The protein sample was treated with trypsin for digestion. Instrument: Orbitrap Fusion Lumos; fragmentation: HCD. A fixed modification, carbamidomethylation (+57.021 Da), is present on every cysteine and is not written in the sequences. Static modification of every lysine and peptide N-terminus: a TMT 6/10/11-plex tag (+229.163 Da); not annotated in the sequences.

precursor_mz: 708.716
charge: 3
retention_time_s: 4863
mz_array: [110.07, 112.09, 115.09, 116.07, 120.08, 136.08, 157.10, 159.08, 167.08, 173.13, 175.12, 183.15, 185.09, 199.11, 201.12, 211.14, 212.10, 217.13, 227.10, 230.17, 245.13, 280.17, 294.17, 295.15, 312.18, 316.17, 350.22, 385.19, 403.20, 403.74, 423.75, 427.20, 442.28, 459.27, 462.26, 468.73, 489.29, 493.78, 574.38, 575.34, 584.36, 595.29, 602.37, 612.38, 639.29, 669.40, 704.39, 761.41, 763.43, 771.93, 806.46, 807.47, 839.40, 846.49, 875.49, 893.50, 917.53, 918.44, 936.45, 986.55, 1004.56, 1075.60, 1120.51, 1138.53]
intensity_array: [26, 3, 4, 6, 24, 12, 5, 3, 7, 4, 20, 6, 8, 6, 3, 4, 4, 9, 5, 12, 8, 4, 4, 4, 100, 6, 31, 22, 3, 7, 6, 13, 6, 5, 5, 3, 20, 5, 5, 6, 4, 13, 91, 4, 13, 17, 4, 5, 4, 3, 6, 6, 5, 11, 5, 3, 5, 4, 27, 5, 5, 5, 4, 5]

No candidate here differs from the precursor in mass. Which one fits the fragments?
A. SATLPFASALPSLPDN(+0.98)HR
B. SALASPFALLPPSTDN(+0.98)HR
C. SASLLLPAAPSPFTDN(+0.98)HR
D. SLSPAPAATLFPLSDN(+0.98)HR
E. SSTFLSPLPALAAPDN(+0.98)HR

Answer: A (SATLPFASALPSLPDN(+0.98)HR). Counting the matched b and y ions gives 13 for A, 3 for B, 3 for C, 4 for D and 4 for E.

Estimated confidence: almost certain, 99%
Peak assignments: [(175.12, "y1"), (312.18, "y2"), (427.20, "y3"), (639.29, "y5"), (839.40, "y7"), (936.45, "y8"), (468.73, "y8++"), (489.29, "b3"), (602.37, "b4"), (846.49, "b6"), (917.53, "b7"), (1004.56, "b8"), (1075.60, "b9"), (294.17, "y2-H2O"), (295.15, "y2-NH3"), (918.44, "y8-H2O"), (584.36, "b4-H2O"), (986.55, "b8-H2O"), (574.38, "a4"), (157.10, "PS-CO internal"), (159.08, "AS internal"), (167.08, "PS-H2O internal"), (173.13, "SL-CO internal"), (183.15, "LP-CO internal"), (185.09, "PS internal"), (201.12, "SL internal"), (211.14, "LP internal"), (217.13, "PF-CO internal"), (245.13, "PF internal"), (316.17, "PFA internal"), (403.20, "PFAS internal"), (110.07, "H immonium"), (112.09, "R-NH3 immonium"), (120.08, "F immonium"), (230.17, "whole tag")]